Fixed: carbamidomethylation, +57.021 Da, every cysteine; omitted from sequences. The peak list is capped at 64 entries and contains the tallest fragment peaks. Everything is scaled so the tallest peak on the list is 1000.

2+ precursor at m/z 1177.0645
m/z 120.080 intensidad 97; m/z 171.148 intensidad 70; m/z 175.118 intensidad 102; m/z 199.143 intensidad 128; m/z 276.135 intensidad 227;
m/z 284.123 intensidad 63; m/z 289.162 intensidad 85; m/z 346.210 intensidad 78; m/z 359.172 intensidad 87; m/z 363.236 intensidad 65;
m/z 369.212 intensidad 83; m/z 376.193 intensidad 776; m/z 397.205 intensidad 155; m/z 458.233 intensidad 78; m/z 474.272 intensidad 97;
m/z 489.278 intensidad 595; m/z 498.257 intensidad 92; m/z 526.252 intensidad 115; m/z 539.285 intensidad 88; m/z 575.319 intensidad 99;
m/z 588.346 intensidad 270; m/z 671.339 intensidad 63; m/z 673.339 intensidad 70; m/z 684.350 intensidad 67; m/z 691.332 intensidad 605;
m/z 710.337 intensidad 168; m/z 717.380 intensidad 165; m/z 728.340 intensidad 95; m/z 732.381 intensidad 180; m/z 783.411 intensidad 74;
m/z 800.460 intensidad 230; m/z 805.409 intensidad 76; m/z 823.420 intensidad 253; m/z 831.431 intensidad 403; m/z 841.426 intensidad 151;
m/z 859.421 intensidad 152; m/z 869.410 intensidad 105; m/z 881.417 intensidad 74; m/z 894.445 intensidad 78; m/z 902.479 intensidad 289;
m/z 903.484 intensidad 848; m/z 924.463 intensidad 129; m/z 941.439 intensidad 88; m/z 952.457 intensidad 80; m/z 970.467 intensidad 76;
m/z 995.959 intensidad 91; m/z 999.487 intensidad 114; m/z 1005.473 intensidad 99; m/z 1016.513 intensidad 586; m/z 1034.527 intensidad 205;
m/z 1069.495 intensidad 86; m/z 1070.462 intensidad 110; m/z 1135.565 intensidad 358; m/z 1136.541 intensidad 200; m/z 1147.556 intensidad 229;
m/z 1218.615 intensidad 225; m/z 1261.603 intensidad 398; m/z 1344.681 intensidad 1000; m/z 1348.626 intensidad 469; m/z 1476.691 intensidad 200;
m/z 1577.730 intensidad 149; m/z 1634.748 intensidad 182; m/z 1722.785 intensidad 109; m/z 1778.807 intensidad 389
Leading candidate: VVFQTGSGTQSNMNANEVISNR (confidence 0.99)
Mods: none | Precursor mass error: +0.7 ppm | Share of listed intensity explained: 50% | Bonds covered: 19 of 21 | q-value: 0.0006 | Neutral mass: 2352.114 Da | Peptide ends: one end was not made by the enzyme | Order not shown by the fragments: G6-S7
Labelled peaks:
175.118  y1
289.162  y2
376.193  y3
489.278  y4
588.346  y5
717.380  y6
831.431  y7
902.479  y8
1016.513  y9
1147.556  y10
1261.603  y11
1348.626  y12
1476.691  y13
1577.730  y14
1634.748  y15
1778.807  y17
199.143  b2
346.210  b3
474.272  b4
575.319  b5
359.172  y3-17
999.487  y9-17
995.959  y19-17^2
1069.495  y20-17^2
859.421  b9-18
171.148  a2
276.135  int. FQ
120.080  F immonium

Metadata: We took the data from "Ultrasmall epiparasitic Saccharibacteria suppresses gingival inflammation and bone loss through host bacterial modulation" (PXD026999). This sample is of Schaalia odontolytica origin. The study asks how association with the ultrasmall epibiont Saccharibacteria (TM7) changes its host bacterium Schaalia odontolytica XH001 and its ability to induce periodontal inflammation. Cell wall proteomes of XH001 cultures with and without the TM7 epibiont (5 biological replicates each) were compared by nanoLC-MS/MS. Sample conditions: material: cell wall; medium: brain heart infusion (BHI) broth; time: 24 h growth; extract: mutanolysin-released cell wall proteins. The peptides result from digestion with trypsin. Instrument: Orbitrap Fusion.